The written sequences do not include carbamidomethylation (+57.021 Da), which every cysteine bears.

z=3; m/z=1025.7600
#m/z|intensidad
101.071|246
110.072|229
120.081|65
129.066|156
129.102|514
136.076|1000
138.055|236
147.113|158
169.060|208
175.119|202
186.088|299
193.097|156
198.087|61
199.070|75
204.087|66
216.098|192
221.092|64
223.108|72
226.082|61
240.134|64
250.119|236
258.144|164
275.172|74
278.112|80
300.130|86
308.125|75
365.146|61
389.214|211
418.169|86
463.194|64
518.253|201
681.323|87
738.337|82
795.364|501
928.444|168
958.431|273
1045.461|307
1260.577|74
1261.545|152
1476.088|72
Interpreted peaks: 101.071 Imm-Q, 129.102 y1-H2O, 136.076 Imm-Y, 147.113 y1, 169.060 b2-NH3, 186.088 b2, 193.097 internal GY-CO, 198.087 internal QS-H2O, 216.098 internal QS, 221.092 internal GY, 250.119 internal NY-CO, 258.144 y2-NH3, 275.172 y2, 278.112 internal NY, 300.130 b3, 308.125 internal YSG, 365.146 internal NYS, 389.214 y3, 463.194 b4, 518.253 y4, 681.323 y5, 738.337 y6, 795.364 y7, 958.431 y8, 1045.461 y9
Proposed peptide: GQNYSGYSSYGQSQSGYSQSYGGYENQK at M+1 0.60; or GQNYSGYSSYGQSQSGYSQ(+0.98)SYGGYENQK 0.30
Source protein: TATA-binding protein-associated factor 2N (TAF15, Q92804)

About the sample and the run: Organism: Homo sapiens. Sample details: material: peripheral blood mononuclear cells; treatment: inflammatory stimulation; extract: nuclear proteins; method: Q Exactive LC-MS/MS. These are HCD spectra.